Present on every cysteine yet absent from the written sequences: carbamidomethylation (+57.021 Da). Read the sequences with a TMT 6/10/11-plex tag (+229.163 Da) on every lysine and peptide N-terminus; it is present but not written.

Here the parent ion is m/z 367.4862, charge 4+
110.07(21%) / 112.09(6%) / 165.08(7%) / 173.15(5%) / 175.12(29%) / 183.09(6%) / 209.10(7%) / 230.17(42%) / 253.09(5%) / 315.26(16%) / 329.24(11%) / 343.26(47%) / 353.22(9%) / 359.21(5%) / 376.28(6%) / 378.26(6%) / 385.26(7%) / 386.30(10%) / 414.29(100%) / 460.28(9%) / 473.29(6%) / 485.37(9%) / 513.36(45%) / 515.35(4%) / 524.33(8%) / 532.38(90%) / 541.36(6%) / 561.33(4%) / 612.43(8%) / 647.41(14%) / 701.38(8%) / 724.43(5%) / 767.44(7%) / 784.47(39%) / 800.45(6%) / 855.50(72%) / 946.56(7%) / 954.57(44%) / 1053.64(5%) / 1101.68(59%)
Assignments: 175.12 y1 +R, 532.38 y2 +K, 647.41 y3 +D, 784.47 y4 +H, 855.50 y5 +A, 954.57 y6 +V, 1053.64 y7 +V, 343.26 b1 +I, 414.29 b2 +A, 513.36 b3 +V, 612.43 b4 +V, 515.35 y2-NH3, 767.44 y4-NH3, 315.26 a1, 386.30 a2, 485.37 a3, 209.10 int. AH, 253.09 int. HD, 473.29 int. DK, 110.07 immonium H, 112.09 immonium R-NH3, 230.17 intact tag
Proposed sequence: IAVVAHDKR
Est. probability: 0.99
Mods: only the fixed ones | Elemental formula: C60[13C]8H117N17[15N]2O16 | Precursor mass error: +1.5 ppm | Backbone bonds with an ion: 8 of 8 | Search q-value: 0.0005 | Order not shown by the fragments: none

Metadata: The sample under study is from Cupriavidus necator H16. Recorded for this sample: strain: H16; material: cells. Proteolysis was carried out with trypsin. Measurements were performed with Q Exactive as the instrument. Note that fragments of known charge are reported as if singly charged.